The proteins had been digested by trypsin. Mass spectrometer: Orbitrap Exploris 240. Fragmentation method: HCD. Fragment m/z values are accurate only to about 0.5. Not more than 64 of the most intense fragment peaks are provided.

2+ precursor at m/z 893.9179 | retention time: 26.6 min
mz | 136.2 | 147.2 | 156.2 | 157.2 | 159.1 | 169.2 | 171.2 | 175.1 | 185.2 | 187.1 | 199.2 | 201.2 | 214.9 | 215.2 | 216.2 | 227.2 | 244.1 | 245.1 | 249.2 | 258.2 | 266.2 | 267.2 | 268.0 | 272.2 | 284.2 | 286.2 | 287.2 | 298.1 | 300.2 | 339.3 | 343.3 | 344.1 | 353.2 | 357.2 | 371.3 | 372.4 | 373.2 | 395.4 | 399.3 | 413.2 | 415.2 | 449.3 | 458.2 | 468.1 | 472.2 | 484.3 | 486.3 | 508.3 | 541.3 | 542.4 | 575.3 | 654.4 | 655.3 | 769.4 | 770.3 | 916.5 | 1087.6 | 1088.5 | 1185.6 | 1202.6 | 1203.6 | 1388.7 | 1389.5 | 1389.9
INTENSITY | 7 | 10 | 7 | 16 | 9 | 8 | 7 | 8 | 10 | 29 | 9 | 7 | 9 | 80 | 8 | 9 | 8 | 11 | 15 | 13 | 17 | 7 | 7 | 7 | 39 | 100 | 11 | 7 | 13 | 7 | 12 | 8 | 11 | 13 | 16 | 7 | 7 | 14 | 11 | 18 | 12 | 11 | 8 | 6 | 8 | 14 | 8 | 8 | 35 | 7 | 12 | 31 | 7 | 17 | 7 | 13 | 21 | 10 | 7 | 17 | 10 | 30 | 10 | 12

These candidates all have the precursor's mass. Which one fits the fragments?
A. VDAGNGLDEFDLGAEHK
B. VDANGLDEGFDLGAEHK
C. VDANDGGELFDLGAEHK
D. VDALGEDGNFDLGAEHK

D. Matched b and y ions by option: 12 for A, 11 for B, 11 for C and 15 for D.

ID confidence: confident
Marked peaks:
- 286.2: b3
- 215.2: b2
- 284.2: y2
- 541.3: y5
- 654.4: y6
- 1388.7: y13
- 187.1: a2
- 1087.6: y10
- 413.2: y3
- 1202.6: y11
- 266.2: y2-18
- 769.4: y7
- 371.3: a4
- 395.4: y3-18
- 484.3: y4
- 916.5: y8
- 258.2: a3
- 399.3: b4
- 1389.5: y13 iso1
- 147.2: y1
- 1088.5: y10 iso1
- 1203.6: y11 iso1
- 770.3: y7 iso1
- 542.4: y5 iso1
- 655.3: y6 iso1
- 1185.6: y11-17
- 268.0: b3-18